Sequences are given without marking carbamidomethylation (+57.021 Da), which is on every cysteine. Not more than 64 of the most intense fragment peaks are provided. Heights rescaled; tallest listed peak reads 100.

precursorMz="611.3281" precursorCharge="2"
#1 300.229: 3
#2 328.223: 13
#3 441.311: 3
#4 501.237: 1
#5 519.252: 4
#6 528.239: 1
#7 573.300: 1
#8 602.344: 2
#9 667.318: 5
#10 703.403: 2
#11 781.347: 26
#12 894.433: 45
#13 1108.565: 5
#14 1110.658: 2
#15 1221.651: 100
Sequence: LK(hib)IDFGESAR
Confidence: 0.40
Not ruled out: none
Neutral mass: 1220.642 Da
Identified fragments:
- a2, 300.229
- b2, 328.223
- b3, 441.311
- y5-H2O, 501.237
- y5, 519.252
- b5, 703.403
- y7, 781.347
- y8, 894.433
- y9, 1108.565
- prec, 1221.651

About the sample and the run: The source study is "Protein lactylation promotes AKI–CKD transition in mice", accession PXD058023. This one is from Mus musculus. Experimental condition: material: kidney. Cleaved with trypsin. Spectra from timsTOF Pro. The peak lists were processed by MaxQuant, which moves fragments of known charge to their 1+ m/z.